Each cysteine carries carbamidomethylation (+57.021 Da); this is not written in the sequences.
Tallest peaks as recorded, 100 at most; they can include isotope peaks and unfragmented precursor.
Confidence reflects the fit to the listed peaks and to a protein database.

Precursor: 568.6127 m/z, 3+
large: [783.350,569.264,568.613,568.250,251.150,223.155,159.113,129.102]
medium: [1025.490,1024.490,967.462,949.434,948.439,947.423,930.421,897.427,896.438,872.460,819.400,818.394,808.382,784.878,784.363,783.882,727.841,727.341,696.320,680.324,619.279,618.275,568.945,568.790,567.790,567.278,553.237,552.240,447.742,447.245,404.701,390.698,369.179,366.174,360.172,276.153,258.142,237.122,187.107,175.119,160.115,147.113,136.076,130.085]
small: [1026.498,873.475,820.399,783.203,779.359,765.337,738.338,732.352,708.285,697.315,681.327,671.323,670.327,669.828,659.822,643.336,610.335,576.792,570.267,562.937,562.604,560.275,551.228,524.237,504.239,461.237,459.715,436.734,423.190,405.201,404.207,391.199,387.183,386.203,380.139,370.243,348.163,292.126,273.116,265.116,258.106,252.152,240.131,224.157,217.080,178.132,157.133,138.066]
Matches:
  HLDGEKGALSEYQEK | 0.99
Modified residues: none
Chemical formula: C73H114N20O27
Error: +0.0 ppm
Intensity explained: 48%
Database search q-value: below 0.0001
Neutral mass: 1702.816 Da
Ions assigned: 129.102 is y1-H2O; 130.085 is y1-NH3; 136.076 is imm Y; 147.113 is y1; 217.080 is int SE; 223.155 is a2; 224.157 is a2 13C; 251.150 is b2; 252.152 is b2 13C; 258.106 is int QE; 258.142 is y2-H2O; 276.153 is y2; 292.126 is int YQ; 348.163 is b3-H2O; 360.172 is b7-H2O++; 366.174 is b3; 369.179 is b7++; 370.243 is int KGAL; 386.203 is y3-H2O; 387.183 is y3-NH3; 404.207 is y3; 404.701 is b8++; 405.201 is b8++ 13C; 423.190 is b4; 461.237 is b9++; 504.239 is y9-NH3++; 552.240 is b5; 560.275 is b11-H2O++; 562.604 is precursor-H2O+++; 562.937 is precursor-H2O+++ 13C; 568.613 is precursor+++; 568.945 is precursor+++ 13C; 576.792 is y10++; 669.828 is y12++; 670.327 is y12++ 13C; 680.324 is b6; 681.327 is b6 13C; 696.320 is y5; 727.341 is y13++; 727.841 is y13++ 13C; 765.337 is y6-H2O; 779.359 is b14++; 783.350 is y6; 783.882 is y14++; 808.382 is b8; 896.438 is y7; 967.462 is y8; 1024.490 is y9; 1025.490 is y9 13C; 1026.498 is y9 13C2

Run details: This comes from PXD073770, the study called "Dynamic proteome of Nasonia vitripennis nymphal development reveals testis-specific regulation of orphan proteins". Source organism: Nasonia vitripennis. The proteins were cleaved with trypsin. Instrument of acquisition: Q Exactive HF.